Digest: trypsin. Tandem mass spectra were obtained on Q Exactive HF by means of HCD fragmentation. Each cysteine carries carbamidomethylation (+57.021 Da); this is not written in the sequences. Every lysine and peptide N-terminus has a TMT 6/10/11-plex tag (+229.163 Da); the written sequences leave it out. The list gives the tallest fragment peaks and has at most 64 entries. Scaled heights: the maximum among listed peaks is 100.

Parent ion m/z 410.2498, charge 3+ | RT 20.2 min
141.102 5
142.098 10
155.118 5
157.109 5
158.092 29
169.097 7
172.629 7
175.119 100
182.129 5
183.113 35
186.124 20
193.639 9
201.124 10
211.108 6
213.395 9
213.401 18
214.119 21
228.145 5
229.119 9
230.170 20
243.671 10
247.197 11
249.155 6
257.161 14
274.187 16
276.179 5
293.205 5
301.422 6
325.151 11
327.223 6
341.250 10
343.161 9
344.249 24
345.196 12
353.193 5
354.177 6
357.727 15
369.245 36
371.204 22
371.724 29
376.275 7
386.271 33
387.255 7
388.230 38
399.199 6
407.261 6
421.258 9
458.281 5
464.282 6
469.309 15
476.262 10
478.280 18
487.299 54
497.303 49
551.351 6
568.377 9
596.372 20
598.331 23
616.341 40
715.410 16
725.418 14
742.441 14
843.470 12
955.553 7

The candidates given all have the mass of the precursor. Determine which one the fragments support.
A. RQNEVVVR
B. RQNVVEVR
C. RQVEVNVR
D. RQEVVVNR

Option C.

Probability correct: 0.99
Peak annotations: y1 (175.119); y2 (274.187); y3 (388.230); y4 (487.299); y5 (616.341); y6 (715.410); y7 (843.470); b1 (386.271); b1^2 (193.639); b4 (742.441); b4^2 (371.724); b5^2 (421.258); b6 (955.553); b6^2 (478.280); y1-H2O (157.109); y1-NH3 (158.092); y2-NH3 (257.161); y3-NH3 (371.204); y5-H2O (598.331); b2-NH3 (497.303); b2-NH3^2 (249.155); b3-NH3 (596.372); b4-NH3 (725.418); int VN-CO (186.124); int VE-CO (201.124); int VE-H2O (211.108); int VN (214.119); int VE (229.119); int EVN-H2O (325.151); int EVN (343.161); intact tag (230.170)